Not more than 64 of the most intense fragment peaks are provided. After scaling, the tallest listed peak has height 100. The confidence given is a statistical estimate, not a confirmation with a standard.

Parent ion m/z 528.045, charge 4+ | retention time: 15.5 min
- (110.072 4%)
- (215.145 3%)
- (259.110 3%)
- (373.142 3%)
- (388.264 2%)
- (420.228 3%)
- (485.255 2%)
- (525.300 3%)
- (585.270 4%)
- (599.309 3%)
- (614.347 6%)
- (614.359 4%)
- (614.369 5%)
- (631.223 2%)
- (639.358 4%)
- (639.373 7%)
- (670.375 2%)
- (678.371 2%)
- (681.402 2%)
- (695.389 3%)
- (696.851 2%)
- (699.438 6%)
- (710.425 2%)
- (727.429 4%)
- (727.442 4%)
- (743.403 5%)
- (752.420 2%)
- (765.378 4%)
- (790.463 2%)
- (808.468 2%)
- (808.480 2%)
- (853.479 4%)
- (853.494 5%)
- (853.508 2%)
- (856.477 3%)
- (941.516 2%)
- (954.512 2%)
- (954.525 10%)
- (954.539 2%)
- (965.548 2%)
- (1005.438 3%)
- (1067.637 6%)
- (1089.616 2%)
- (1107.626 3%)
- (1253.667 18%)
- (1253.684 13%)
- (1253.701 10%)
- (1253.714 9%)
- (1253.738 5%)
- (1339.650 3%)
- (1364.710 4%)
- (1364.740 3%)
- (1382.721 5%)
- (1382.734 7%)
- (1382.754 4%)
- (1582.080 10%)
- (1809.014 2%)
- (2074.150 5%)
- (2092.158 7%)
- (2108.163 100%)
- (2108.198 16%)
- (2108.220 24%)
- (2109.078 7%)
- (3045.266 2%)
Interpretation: KKVEELEGEITTLNHKLQ
Confidence: 99%
Alternatives: none
Modifications: none; Explained intensity: 19%; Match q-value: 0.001; Protein match: Bone marrow stromal antigen 2 (BST2, Q10589); Location: 111-128; Taxon: Homo sapiens; Observed mass: 2108.151 Da
Matched peaks: Imm-H 110.072, y3 388.264, b7-NH3++ 420.228, y4 525.300, b5 614.347, y5 639.358, b12-H2O++ 670.375, a6 699.438, b6-NH3 710.425, b6 727.429, y6 752.420, y7 853.494, b7 856.477, y8 954.539, y9 1067.637, y11 1253.684, y12-H2O 1364.710, y12 1382.721

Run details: The sample is from Homo sapiens. Sample details: run type: fraction series; strain: IHW09093; material: HLA-homozygous B lymphoblastoid cells; medium: RPMI with 15% fetal bovine serum and sodium pyruvate; extract: HLA-DQ-bound peptides (SPVL3 antibody affinity eluate); fraction: RP-HPLC fraction 21. Data were acquired on peptides that had not been treated with a protease. MS/MS acquired on TripleTOF 5600.